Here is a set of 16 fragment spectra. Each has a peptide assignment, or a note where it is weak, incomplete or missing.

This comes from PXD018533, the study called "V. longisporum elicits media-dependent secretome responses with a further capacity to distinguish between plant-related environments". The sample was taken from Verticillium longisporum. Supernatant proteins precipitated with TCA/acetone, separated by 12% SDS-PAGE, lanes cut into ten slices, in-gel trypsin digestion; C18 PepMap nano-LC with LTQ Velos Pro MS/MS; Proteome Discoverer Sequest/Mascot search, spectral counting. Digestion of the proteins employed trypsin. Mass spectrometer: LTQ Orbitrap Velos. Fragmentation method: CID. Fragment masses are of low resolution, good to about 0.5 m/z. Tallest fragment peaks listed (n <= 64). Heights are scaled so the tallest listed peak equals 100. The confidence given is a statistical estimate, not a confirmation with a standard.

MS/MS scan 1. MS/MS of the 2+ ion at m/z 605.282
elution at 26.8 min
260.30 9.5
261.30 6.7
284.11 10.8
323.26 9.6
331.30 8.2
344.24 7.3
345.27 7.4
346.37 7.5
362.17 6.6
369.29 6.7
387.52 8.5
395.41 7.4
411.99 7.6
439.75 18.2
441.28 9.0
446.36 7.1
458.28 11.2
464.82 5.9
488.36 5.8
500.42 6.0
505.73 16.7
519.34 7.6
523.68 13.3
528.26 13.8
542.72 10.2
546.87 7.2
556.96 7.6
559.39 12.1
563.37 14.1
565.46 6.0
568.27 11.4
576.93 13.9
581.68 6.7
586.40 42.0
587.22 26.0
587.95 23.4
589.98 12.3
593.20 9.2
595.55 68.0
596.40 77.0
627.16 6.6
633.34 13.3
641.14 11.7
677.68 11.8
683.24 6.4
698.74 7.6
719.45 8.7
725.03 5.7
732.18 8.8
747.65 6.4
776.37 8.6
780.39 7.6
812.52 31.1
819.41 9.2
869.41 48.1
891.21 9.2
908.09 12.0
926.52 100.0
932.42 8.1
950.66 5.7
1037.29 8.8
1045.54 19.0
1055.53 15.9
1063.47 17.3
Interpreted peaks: 260.30: y2; 331.30: y3; 565.46: y5; 812.52: y7; 869.41: y8; 926.52: y9; 1055.53: y10; 528.26: y10 2+; 576.93: y11 2+; 284.11: b3; 732.18: b8; 1063.47: b11; 323.26: b4-H2O; 627.16: b7-H2O; 932.42: b10-H2O; 1045.54: b11-H2O; 596.40: precursor-H2O 2+
Putative peptide: GPQ[Deamidated]GGSC[Carbamidomethyl]SFALK, probability 99%

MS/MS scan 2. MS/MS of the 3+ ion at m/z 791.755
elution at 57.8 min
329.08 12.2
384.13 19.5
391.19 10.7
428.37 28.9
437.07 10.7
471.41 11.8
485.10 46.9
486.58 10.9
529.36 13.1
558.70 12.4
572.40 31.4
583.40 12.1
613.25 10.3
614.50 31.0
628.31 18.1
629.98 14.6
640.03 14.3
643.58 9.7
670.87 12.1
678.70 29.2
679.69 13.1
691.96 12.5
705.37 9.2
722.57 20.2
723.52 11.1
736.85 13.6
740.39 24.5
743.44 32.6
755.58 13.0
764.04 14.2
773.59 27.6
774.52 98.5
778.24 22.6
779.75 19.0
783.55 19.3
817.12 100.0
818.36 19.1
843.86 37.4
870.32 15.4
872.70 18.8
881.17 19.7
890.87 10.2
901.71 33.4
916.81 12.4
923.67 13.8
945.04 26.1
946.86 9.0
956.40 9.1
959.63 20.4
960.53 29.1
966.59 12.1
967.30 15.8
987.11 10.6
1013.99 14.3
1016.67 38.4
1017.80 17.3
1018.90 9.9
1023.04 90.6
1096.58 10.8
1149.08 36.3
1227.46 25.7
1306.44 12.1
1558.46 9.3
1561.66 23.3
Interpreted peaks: 329.08: y3; 428.37: y4; 485.10: y5; 572.40: y6; 743.44: y14 2+; 817.12: y15 2+; 881.17: y17 2+; 916.81: y18 2+; 1016.67: y20 2+; 613.25: b6; 901.71: b17 2+; 945.04: b18 2+; 1023.04: b20 2+
Putative peptide: EVLLSAGAFQ[Deamidated]SPQLLM[Oxidation]VSGVGPR, probability 55% or EVLLSAGAFQSPQ[Deamidated]LLM[Oxidation]VSGVGPR, probability 20% or EVILSAGAFQSPQ[Deamidated]LLM[Oxidation]VSGVGPR, probability 20%

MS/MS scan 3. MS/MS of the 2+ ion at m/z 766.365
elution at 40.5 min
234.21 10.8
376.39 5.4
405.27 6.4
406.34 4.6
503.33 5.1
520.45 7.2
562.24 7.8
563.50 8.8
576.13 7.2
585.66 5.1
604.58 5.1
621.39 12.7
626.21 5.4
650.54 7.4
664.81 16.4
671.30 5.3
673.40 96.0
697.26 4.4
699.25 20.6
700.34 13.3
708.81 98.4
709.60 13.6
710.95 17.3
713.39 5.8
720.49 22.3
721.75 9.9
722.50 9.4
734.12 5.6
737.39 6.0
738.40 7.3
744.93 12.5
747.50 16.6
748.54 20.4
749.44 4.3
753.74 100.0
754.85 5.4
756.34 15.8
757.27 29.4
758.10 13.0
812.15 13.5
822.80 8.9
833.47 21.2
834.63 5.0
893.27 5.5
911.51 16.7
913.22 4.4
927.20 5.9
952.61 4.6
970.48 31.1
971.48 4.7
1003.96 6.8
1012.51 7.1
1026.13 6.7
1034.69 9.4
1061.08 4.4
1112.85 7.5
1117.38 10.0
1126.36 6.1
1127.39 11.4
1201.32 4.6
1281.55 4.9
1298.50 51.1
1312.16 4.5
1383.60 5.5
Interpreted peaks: 234.21: y2; 520.45: y5; 621.39: y6; 720.49: y7; 833.47: y8; 970.48: y9; 1117.38: y10; 673.40: y12 2+; 708.81: y13 2+; 562.24: b5; 699.25: b6; 812.15: b7; 911.51: b8; 1012.51: b9; 1126.36: b10; 1298.50: b12; 503.33: y5-NH3; 952.61: y9-H2O; 1281.55: b12-NH3; 671.30: a6; 757.27: precursor-H2O 2+; 834.63: y8 isotope; 971.48: y9 isotope
Putative peptide: DAPMFHIVTNGN[Deamidated]SK, probability 60% or DAPMFHIVTN[Deamidated]GNSK, probability 40%

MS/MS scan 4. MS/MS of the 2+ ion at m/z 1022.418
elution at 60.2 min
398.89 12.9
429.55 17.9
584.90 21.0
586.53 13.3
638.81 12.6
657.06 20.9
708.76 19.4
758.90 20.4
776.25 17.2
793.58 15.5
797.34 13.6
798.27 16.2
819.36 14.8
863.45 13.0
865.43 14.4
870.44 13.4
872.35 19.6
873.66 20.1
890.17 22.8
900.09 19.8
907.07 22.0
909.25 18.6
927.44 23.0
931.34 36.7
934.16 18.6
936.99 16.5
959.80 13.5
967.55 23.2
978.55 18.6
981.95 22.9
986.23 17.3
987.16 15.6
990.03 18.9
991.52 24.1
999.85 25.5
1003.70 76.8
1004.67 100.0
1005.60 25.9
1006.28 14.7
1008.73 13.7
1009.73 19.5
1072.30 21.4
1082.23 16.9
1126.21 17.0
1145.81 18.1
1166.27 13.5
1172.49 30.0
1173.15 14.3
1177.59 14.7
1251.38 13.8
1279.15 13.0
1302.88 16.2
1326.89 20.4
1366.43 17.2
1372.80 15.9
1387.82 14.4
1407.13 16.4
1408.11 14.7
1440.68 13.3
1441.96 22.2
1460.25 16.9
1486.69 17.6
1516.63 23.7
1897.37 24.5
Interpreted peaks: 1172.49: y8; 1516.63: y11; 872.35: b8; 1003.70: b9; 1166.27: b10; 986.23: b9-NH3; 586.53: y4 or y8 2+
Putative peptide: C[Carbamidomethyl]N[Ammonia-loss]NGVC[Carbamidomethyl]AIMYEYYFEK, probability 20% or C[Carbamidomethyl]NN[Ammonia-loss]GVC[Carbamidomethyl]AIMYEYYFEK, probability 20%

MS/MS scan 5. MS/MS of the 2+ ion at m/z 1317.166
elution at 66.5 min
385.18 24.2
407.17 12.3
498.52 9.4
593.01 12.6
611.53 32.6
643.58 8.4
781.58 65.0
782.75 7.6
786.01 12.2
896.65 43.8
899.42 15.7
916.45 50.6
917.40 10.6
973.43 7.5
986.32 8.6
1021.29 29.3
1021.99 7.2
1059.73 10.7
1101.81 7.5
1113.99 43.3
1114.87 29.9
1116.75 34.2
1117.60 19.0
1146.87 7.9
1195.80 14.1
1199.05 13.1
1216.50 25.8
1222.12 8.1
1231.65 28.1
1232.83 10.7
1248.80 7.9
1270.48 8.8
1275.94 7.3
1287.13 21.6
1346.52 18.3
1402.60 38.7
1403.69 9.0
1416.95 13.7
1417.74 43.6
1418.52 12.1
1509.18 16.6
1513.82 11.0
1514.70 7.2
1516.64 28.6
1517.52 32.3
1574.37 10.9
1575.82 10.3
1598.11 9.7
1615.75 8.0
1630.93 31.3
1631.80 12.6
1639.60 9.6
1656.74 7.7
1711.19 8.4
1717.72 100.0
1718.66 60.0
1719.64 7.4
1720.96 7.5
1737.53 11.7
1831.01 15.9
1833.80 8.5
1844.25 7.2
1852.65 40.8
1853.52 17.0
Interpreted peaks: 385.18: y3; 498.52: y4; 611.53: y5; 781.58: y7; 896.65: y8; 1059.73: y9; 1116.75: y10; 1231.65: y11; 1346.52: y12; 1417.74: y13; 1516.64: y14; 1630.93: y15; 1717.72: y16; 1831.01: y17; 1021.29: y19 2+; 1113.99: y20 2+; 1195.80: y21 2+; 407.17: b3; 593.01: b4; 916.45: b7; 1216.50: b10; 1402.60: b12; 1517.52: b13; 1737.53: b15; 1852.65: b16; 899.42: b7-NH3; 986.32: b8-NH3; 1270.48: b11-NH3; 1720.96: b15-NH3; 782.75: y7 isotope; 917.40: b7 isotope; 1232.83: y11 isotope; 1403.69: b12 isotope; 1631.80: y15 isotope; 1718.66: y16 isotope; 1853.52: b16 isotope
Putative peptide: NEYWPLISNVADN[Deamidated]GYDGLLIIPR, probability 99%

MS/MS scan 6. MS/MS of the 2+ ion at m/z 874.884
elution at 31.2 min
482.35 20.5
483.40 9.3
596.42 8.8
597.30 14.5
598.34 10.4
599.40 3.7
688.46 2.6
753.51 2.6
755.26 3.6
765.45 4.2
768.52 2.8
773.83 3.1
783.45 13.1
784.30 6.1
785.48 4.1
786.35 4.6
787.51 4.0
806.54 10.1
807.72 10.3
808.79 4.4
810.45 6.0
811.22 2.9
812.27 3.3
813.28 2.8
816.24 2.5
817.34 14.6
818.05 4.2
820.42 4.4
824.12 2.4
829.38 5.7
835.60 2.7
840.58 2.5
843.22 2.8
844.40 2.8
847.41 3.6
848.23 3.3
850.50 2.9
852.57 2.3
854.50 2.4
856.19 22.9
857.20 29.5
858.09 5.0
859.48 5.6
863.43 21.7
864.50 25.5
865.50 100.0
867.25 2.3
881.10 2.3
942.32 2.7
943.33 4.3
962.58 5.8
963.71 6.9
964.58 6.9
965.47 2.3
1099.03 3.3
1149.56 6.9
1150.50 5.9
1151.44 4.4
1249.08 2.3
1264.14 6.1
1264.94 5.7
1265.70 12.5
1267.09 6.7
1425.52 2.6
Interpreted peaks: 482.35: y3; 596.42: y4; 806.54: y6; 863.43: y7; 962.58: y8; 943.33: b10; 865.50: precursor-H2O 2+
Putative peptide: NSGTGC[Carbamidomethyl]GH[Oxidation]VGPINC[Carbamidomethyl]FR, probability 35%

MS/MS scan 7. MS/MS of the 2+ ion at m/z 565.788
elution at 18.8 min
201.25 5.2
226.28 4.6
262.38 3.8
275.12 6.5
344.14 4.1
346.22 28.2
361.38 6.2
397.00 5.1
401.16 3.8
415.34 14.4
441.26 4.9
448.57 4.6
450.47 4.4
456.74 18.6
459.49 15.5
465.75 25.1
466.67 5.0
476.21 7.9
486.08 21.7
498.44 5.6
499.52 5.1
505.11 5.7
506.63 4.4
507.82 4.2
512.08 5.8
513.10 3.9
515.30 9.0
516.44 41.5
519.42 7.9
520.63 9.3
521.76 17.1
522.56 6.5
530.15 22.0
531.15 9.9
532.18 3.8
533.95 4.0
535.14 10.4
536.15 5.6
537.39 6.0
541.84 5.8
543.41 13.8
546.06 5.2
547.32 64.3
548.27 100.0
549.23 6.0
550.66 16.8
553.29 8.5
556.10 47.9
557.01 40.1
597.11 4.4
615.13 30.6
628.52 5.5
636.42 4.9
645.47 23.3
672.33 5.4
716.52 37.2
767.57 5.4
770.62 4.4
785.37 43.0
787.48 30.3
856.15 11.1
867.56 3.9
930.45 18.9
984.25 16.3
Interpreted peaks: 275.12: y2; 346.22: y3; 459.49: y4; 516.44: y5; 645.47: y6; 716.52: y7; 787.48: y8; 930.45: y9; 465.75: y9 2+; 530.15: y10 2+; 201.25: b2; 344.14: b3; 415.34: b4; 486.08: b5; 615.13: b6; 672.33: b7; 785.37: b8; 984.25: b10; 441.26: y4-H2O; 456.74: y9-H2O 2+
Putative peptide: AEE[Methyl]AAEGIAQK, probability 90%

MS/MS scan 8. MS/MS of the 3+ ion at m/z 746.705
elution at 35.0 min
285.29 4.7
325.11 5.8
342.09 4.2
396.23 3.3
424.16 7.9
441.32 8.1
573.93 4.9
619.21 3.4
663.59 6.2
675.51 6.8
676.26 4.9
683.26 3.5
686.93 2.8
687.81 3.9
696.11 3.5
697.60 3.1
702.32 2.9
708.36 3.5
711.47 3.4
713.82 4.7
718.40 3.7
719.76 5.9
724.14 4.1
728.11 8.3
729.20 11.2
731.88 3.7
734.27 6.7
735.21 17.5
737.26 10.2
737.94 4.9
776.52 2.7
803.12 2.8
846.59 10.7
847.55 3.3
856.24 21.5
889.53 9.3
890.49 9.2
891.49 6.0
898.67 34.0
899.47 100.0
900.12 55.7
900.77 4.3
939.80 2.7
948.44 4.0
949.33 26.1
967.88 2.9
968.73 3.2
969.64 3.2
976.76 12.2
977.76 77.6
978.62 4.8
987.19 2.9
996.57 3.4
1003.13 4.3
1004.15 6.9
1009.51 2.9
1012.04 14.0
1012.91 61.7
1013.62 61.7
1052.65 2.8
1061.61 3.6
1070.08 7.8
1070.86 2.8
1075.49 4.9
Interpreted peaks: 846.59: y8; 1009.51: y9; 856.24: y15 2+; 899.47: y16 2+; 949.33: y17 2+; 977.76: y18 2+; 1012.91: y19 2+; 1070.08: y20 2+; 285.29: b3; 342.09: b4; 441.32: b5; 325.11: b4-NH3; 847.55: y8 isotope
Putative peptide: VNAGVSSQGLYH[Oxidation]YPATITDTK, probability 55%

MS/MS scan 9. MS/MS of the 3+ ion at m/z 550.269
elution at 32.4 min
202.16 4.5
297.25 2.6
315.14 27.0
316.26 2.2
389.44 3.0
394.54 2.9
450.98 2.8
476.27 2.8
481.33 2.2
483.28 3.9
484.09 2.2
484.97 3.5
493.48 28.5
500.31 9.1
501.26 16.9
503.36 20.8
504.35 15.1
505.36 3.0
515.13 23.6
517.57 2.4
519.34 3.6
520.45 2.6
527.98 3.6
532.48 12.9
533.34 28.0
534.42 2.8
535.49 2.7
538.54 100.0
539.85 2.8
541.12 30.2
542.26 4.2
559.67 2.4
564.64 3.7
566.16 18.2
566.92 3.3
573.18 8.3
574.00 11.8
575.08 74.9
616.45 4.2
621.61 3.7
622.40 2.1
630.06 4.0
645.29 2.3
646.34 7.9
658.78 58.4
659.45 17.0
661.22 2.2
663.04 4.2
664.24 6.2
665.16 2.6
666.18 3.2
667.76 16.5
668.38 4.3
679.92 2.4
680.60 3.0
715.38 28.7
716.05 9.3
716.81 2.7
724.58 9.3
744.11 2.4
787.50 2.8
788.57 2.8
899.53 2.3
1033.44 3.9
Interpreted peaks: 389.44: y3; 503.36: y4; 616.45: y5; 787.50: y7; 493.48: y9 2+; 575.08: y10 2+; 667.76: y12 2+; 724.58: y13 2+; 202.16: b2; 315.14: b3; 501.26: b5; 664.24: b6; 1033.44: b10; 574.00: b11 2+; 658.78: y12-H2O 2+; 715.38: y13-H2O 2+; 297.25: b3-H2O; 483.28: b5-H2O; 646.34: b6-H2O; 566.16: y10-H2O 2+ or y10-NH3 2+; 665.16: b6 isotope
Putative peptide: NSIGQ[Deamidated]YPTGNINVDR, probability 70% or NSIGQYPTGN[Deamidated]INVDR, probability 25%

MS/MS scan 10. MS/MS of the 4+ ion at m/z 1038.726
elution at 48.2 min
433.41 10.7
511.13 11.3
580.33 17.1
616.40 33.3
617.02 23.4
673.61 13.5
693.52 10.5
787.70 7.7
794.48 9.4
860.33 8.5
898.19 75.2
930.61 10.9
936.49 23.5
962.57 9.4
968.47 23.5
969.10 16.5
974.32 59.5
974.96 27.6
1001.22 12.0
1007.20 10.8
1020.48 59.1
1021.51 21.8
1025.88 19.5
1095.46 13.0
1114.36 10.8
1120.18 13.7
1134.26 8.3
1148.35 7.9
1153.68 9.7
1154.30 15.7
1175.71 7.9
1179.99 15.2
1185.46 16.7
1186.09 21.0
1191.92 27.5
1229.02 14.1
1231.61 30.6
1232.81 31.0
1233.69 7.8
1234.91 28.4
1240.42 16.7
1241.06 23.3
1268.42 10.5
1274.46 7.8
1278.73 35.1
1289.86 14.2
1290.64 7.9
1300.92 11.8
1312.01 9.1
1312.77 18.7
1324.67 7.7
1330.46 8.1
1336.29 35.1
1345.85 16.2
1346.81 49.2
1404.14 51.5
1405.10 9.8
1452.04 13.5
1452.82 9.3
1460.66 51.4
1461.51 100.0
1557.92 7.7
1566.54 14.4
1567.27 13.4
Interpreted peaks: 433.41: y4; 580.33: y5; 693.52: y6; 794.48: y7; 1020.48: y9; 1231.61: y11; 616.40: y11 2+; 673.61: y12 2+; 1460.66: y13; 787.70: y14 2+; 1312.01: y22 2+; 1095.46: b21 2+; 1175.71: b22 2+; 1289.86: b24 2+; 1346.81: b25 2+; 898.19: b25 3+; 1404.14: b26 2+; 936.49: b26 3+; 1461.51: b27 2+; 1566.54: b29 2+; 1274.46: b35 3+; 1557.92: b29-H2O 2+; 1021.51: y9 isotope
Putative peptide: KPVGGLFTGTGAEQDAC[Carbamidomethyl]YHQ[Deamidated]AC[Carbamidomethyl]DNIDNPNPETLFTNAK, probability 65% or KPVGGLFTGTGAEQDAC[Carbamidomethyl]YHQAC[Carbamidomethyl]DN[Deamidated]IDNPNPETLFTNAK, probability 5%

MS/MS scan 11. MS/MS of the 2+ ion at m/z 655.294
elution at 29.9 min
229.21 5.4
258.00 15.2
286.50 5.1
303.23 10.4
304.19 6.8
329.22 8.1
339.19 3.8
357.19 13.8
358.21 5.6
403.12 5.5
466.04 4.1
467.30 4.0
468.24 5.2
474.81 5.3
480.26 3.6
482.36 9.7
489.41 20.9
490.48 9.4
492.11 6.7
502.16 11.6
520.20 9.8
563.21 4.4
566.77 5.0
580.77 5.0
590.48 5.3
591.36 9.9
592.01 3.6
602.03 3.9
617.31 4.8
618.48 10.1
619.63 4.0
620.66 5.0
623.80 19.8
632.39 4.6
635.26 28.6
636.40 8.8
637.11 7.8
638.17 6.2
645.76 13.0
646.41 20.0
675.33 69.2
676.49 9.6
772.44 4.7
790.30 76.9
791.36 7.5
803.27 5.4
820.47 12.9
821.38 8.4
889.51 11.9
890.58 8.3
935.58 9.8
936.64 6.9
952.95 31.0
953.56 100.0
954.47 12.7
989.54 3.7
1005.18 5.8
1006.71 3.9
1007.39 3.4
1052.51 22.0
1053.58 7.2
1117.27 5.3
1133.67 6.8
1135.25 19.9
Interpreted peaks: 303.23: y2; 489.41: y3; 618.48: y4; 675.33: y5; 790.30: y6; 953.56: y7; 1052.51: y8; 591.36: y9 2+; 258.00: b3; 357.19: b4; 520.20: b5; 635.26: b6; 1007.39: b9; 1135.25: b10; 772.44: y6-H2O; 339.19: b4-H2O; 502.16: b5-H2O; 617.31: b6-H2O; 803.27: b8-H2O; 989.54: b9-H2O; 329.22: a4; 646.41: precursor-H2O 2+; 490.48: y3 isotope; 619.63: y4 isotope; 636.40: b6 isotope; 676.49: y5 isotope; 791.36: y6 isotope; 954.47: y7 isotope; 1053.58: y8 isotope
Putative peptide: AGEVYDGQ[Deamidated]WQR, probability 80% or AGEVYDGQWQ[Deamidated]R, probability 15%

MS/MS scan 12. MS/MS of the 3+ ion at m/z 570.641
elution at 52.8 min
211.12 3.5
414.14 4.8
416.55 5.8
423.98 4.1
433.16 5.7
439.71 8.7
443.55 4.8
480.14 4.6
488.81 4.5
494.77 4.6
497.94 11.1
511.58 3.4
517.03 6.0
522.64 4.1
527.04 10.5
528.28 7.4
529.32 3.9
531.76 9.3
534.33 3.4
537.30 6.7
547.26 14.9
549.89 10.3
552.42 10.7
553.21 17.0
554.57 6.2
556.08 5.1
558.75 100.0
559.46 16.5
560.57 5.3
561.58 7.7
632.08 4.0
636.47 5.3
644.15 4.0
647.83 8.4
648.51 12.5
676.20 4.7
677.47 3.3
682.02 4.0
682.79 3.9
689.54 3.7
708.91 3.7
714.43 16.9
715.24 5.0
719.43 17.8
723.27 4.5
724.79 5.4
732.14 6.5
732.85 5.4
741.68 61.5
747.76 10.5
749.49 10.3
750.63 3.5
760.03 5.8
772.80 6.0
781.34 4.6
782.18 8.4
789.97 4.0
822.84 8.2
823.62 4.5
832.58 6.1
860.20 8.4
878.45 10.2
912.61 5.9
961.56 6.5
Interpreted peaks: 433.16: y4; 547.26: y5; 749.49: y7; 878.45: y8; 439.71: y8 2+; 211.12: b2; 534.33: b5; 719.43: b7; 832.58: b8; 961.56: b9; 741.68: y14-H2O 2+; 531.76: y10 2+ or b10 2+; 648.51: b6 or y6
Putative peptide: LPPILNALETTNN[Deamidated]GNK, probability 65% or LPPILNALETTNNGN[Deamidated]K, probability 30%

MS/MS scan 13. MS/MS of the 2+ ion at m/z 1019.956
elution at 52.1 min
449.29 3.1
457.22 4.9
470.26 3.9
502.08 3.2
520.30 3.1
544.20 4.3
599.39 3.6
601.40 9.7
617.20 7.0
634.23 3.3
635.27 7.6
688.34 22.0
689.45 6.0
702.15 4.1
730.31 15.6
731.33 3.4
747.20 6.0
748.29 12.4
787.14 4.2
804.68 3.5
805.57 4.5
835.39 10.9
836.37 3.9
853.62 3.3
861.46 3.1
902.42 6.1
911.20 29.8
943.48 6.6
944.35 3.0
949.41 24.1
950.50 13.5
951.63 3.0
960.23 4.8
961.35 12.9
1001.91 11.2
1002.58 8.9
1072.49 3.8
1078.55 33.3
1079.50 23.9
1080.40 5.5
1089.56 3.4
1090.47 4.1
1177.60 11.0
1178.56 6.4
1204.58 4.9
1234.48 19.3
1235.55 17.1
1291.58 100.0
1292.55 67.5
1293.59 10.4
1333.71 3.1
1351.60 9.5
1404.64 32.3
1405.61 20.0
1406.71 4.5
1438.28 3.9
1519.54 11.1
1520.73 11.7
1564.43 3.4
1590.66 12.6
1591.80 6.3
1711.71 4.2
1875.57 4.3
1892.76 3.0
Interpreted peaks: 457.22: y3; 544.20: y4; 601.40: y5; 688.34: y6; 835.39: y7; 949.41: y8; 1078.55: y9; 1177.60: y10; 1234.48: y11; 1291.58: y12; 1404.64: y13; 1519.54: y14; 1590.66: y15; 853.62: y16 2+; 911.20: y17 2+; 449.29: b4; 520.30: b5; 635.27: b6; 748.29: b7; 961.35: b10; 1090.47: b11; 1204.58: b12; 1351.60: b13; 1892.76: b18; 502.08: b5-H2O; 617.20: b6-H2O; 730.31: b7-H2O; 943.48: b10-H2O; 1072.49: b11-H2O; 1711.71: b17-H2O; 689.45: y6 isotope; 836.37: y7 isotope; 950.50: y8 isotope; 1079.50: y9 isotope; 1178.56: y10 isotope; 1235.55: y11 isotope; 1292.55: y12 isotope; 1405.61: y13 isotope; 1520.73: y14 isotope; 1591.80: y15 isotope
Putative peptide: FAN[Deamidated]DADIGGVENFSGSFYK, probability 90%

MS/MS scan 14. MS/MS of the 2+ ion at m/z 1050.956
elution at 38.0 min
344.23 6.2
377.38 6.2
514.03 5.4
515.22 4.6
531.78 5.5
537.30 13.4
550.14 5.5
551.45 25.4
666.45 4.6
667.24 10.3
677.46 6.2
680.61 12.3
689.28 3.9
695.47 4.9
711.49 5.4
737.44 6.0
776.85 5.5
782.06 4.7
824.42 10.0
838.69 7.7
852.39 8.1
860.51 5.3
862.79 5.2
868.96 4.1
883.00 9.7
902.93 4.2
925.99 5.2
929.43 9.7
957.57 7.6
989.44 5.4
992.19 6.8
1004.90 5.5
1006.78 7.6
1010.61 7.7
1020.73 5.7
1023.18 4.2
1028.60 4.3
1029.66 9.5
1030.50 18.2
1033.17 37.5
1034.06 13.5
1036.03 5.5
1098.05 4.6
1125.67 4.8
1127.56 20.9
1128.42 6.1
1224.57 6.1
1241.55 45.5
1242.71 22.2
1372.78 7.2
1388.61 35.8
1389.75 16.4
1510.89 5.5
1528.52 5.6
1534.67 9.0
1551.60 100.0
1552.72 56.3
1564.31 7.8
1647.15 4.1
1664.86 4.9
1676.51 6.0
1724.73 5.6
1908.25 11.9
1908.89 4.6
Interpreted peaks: no ion series assigned
Putative peptide: unassigned

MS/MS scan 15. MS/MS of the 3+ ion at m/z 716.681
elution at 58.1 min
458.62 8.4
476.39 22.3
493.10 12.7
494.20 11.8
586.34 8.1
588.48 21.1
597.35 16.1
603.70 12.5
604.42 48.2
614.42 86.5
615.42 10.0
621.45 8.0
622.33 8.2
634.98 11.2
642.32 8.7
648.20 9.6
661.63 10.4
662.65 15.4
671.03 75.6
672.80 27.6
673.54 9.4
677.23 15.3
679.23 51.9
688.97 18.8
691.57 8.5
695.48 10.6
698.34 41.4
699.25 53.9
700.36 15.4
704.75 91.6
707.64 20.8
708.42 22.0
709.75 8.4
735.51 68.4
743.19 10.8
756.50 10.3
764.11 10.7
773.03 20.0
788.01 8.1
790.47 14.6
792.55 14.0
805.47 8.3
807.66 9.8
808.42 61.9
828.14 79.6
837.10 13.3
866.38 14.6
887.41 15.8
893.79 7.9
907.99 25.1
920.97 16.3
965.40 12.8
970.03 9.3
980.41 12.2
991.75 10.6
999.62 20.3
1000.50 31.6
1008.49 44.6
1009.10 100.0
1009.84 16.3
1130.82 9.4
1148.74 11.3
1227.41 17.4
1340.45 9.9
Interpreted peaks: 679.23: y6; 808.42: y7; 604.42: b5; 887.41: b8; 1000.50: b9; 614.42: b11 2+; 671.03: b12 2+; 735.51: b13 2+; 792.55: b14 2+; 828.14: b15 2+; 907.99: b16 2+; 965.40: b17 2+; 1009.10: b18 2+; 586.34: b5-H2O
Putative peptide: ITQNFPGEINLIENAC[Carbamidomethyl]N[Deamidated]SL, probability 70% or ITQNFPGEINLIEN[Deamidated]AC[Carbamidomethyl]NSL, probability 20%

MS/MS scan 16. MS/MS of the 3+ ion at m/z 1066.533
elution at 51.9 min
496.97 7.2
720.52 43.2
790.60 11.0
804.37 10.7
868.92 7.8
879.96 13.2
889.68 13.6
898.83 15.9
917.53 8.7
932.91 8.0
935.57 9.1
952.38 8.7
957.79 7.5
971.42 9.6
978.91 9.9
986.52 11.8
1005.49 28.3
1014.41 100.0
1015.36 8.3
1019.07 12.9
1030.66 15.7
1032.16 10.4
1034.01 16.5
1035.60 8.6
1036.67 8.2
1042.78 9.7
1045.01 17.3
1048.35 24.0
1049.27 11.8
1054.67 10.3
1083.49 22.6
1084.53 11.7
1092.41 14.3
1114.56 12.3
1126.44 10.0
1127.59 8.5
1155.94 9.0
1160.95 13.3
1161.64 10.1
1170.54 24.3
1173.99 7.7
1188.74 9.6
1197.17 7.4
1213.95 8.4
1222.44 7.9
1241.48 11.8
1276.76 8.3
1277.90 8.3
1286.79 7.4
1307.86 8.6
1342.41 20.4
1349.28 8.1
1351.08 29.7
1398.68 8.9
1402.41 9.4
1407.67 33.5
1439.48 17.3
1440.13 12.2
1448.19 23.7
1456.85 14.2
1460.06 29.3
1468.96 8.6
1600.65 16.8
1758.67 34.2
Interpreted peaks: 804.37: y7; 917.53: y8; 1014.41: y9; 1170.54: y11; 1241.48: y12; 1439.48: y14; 720.52: y14 2+; 898.83: y18 2+; 1019.07: y21 2+; 1222.44: y24 2+; 1286.79: y25 2+; 1351.08: y26 2+; 1407.67: y27 2+; 496.97: b5; 1402.41: b13; 1600.65: b15; 1758.67: b17; 879.96: b17 2+; 978.91: b19 2+; 1042.78: b21 2+; 1092.41: b22 2+; 1468.96: b29 2+; 932.91: y19-H2O 2+; 1398.68: y27-H2O 2+; 1448.19: y28-H2O 2+; 1005.49: b20-H2O 2+; 1034.01: b21-H2O 2+; 1460.06: b29-H2O 2+; 1083.49: y22 2+ or b22-H2O 2+
Putative peptide: NGIVIEQDYEN[Ammonia-loss]GSPTGTPTAGVPITDLTINK, probability 65%